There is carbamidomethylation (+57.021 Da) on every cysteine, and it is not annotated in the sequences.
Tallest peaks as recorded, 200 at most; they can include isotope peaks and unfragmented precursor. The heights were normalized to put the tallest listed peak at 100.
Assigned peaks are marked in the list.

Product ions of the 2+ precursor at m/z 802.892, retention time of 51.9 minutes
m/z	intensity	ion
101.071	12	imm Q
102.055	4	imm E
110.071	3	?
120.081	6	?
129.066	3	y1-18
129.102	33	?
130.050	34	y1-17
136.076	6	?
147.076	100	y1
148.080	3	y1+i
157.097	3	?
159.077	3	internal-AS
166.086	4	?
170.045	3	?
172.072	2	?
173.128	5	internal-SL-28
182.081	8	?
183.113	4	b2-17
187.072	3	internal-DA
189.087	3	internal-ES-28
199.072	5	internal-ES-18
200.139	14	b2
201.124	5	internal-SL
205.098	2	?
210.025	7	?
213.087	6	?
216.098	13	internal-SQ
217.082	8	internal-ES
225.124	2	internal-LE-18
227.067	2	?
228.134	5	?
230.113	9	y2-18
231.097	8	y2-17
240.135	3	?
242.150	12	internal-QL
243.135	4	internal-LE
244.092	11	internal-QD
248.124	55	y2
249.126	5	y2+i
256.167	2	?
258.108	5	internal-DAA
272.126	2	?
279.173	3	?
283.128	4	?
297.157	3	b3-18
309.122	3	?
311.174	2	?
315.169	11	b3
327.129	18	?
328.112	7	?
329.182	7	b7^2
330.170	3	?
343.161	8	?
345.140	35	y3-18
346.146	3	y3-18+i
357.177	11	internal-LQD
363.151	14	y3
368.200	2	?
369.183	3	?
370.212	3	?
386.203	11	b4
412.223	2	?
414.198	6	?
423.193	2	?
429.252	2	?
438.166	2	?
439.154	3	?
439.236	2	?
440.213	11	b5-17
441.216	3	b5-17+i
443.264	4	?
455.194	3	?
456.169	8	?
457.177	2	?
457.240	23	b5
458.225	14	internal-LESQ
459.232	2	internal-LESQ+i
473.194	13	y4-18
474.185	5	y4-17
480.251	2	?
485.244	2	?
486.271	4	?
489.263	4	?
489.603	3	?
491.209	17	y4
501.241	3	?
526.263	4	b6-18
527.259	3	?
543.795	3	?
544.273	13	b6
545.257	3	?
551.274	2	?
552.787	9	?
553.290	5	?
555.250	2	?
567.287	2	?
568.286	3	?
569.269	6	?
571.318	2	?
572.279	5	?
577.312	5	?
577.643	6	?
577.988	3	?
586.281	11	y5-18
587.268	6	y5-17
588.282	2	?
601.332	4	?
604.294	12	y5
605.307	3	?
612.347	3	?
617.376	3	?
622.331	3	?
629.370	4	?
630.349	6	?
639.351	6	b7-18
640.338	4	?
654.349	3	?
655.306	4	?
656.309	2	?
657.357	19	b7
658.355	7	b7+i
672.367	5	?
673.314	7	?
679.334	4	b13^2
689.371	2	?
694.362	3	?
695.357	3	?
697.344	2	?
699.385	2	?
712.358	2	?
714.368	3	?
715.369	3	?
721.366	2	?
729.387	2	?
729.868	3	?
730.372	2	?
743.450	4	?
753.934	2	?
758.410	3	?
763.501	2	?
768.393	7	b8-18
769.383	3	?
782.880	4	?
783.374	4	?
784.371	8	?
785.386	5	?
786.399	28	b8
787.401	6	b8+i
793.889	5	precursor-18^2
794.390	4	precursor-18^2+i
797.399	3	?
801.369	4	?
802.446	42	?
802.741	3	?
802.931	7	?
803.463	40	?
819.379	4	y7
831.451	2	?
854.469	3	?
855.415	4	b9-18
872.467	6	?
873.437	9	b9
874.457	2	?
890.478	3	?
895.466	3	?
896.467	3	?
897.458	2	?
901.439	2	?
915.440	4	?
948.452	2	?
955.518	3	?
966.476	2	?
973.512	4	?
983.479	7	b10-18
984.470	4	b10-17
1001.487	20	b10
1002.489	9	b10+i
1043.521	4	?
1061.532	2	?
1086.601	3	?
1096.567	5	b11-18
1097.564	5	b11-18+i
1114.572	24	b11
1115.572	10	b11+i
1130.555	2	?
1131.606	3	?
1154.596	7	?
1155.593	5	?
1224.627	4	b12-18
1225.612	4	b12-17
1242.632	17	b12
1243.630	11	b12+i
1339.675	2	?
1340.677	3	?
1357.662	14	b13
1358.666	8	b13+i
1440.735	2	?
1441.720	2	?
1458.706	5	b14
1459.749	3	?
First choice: AKDAASLESQLQDTQ
Reliability: 0.98
Modifications: none; Share of listed intensity explained: 59%; Cleavages seen: 13 of 14; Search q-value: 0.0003; From protein: Myosin-10 (MYH10, P35580); Location: 1307-1321; Observed mass: 1603.769 Da; Termini: one end was not made by the enzyme; Residues whose order the peaks leave open: A1-K2

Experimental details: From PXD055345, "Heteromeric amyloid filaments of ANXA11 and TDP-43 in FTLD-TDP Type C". Source species: Homo sapiens. Experimental condition: material: prefrontal cortex, sarkosyl-insoluble filament extract; clinical group: FTLD-TDP type C; extract: sarkosyl-insoluble, chymotrypsin digest; fraction: 1. Proteins were subjected to digestion with chymotrypsin. Acquisition: HCD on Q Exactive Plus.